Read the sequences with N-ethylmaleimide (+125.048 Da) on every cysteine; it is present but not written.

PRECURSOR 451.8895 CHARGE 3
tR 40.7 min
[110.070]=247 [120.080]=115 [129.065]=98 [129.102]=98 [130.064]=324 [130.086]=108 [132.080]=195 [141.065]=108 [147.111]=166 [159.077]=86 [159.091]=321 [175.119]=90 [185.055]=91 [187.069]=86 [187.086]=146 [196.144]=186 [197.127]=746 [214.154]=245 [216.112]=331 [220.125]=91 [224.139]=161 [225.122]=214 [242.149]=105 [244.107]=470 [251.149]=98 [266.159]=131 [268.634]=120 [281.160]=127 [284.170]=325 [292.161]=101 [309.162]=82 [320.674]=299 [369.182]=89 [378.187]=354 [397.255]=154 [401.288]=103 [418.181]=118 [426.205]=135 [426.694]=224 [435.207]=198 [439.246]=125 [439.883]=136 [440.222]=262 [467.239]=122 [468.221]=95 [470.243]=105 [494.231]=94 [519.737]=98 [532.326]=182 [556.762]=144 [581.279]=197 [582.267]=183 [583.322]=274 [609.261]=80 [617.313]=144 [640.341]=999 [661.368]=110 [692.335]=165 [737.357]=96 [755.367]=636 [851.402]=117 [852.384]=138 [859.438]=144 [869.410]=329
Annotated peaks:
147.111 → y1 +K
284.170 → y2 +H
397.255 → y3 +L
583.322 → y5 +GE
292.161 → y5^2+
640.341 → y6 +G
320.674 → y6^2+
755.367 → y7 +D
378.187 → y7^2+
869.410 → y8 +N
435.207 → y8^2+
556.762 → y10^2+ +GW
242.149 → b2 +QL
129.102 → y1-H2O
130.086 → y1-NH3
266.159 → y2-H2O
737.357 → y7-H2O
369.182 → y7-H2O^2+
851.402 → y8-H2O
852.384 → y8-NH3
426.205 → y8-H2O^2+
426.694 → y8-NH3^2+
519.737 → y9-NH3^2+
224.139 → b2-H2O
225.122 → b2-NH3
281.160 → b3-H2O
467.239 → b4-H2O
468.221 → b4-NH3
581.279 → b5-H2O
582.267 → b5-NH3
214.154 → a2
159.077 → internal GE-CO
187.069 → internal GE
216.112 → internal GW-CO
244.107 → internal GW
251.149 → internal LH
110.070 → imm H
159.091 → imm W
Best match: QLGWNDGGELHK (almost certain, 99%)
Precursor error: -0.5 ppm
Explained intensity: 67%
Backbone bonds with an ion: 8 of 11
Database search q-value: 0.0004
Observed mass: 1352.647 Da

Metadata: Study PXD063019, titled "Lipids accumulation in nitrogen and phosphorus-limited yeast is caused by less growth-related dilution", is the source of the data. Species listed for the study: Yarrowia lipolytica and Rhodotorula toruloides. Conditions of this sample: strain: IFO0880; material: cells; method: label-free data-dependent acquisition, Orbitrap Fusion Lumos. Proteins were subjected to digestion with trypsin. Fragmentation: HCD.